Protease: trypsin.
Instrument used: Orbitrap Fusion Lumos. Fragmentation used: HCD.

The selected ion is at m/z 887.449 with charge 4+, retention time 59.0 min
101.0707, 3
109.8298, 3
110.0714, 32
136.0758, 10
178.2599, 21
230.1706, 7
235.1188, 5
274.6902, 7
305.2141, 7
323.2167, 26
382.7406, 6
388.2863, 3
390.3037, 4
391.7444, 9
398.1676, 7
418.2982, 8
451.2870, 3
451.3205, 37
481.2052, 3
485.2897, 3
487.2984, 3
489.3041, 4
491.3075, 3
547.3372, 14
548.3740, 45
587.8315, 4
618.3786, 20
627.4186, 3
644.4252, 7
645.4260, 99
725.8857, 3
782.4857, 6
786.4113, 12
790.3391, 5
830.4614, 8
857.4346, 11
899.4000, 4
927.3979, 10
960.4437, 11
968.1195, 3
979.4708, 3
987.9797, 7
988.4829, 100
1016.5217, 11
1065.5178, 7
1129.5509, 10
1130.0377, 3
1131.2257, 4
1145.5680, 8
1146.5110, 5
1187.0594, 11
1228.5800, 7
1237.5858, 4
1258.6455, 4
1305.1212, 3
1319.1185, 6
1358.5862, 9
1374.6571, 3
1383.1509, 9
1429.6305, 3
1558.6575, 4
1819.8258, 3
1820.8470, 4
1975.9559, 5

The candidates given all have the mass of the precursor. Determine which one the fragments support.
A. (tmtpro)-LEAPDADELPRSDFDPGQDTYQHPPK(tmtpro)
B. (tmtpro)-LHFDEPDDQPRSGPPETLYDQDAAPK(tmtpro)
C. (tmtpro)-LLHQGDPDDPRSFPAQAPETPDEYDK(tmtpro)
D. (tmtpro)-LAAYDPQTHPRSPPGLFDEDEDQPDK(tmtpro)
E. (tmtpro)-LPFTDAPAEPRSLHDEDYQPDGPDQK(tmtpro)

Result: A, (tmtpro)-LEAPDADELPRSDFDPGQDTYQHPPK(tmtpro).

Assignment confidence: 99%
Marked peaks: 988.4829 (b15++), 645.4260 (y3), 548.3740 (y2), 451.3205 (y1), 110.0714 (immonium H), 323.2167 (y3++), 618.3786 (b3), 547.3372 (b2), 786.4113 (y11++), 1187.0594 (b19++), 857.4346 (b13++), 1016.5217 (b7), 136.0758 (immonium Y), 1129.5509 (b18++), 1383.1509 (b22++), 391.7444 (y4++), 1145.5680 (b8), 830.4614 (b5), 418.2982 (b1), 1065.5178 (b17++), 274.6902 (y2++), 305.2141 (cleaved tag), 398.1676 (int. DPGQ), 1228.5800 (b20-H2O++), 1319.1185 (b21++), 782.4857 (y4), 235.1188 (int. HP), 1975.9559 (b15), 587.8315 (y7++), 1237.5858 (b20++), 1258.6455 (b9), 390.3037 (a1), 101.0707 (immonium Q), 627.4186 (y3-H2O), 979.4708 (b15-H2O++), 968.1195 (b23+++)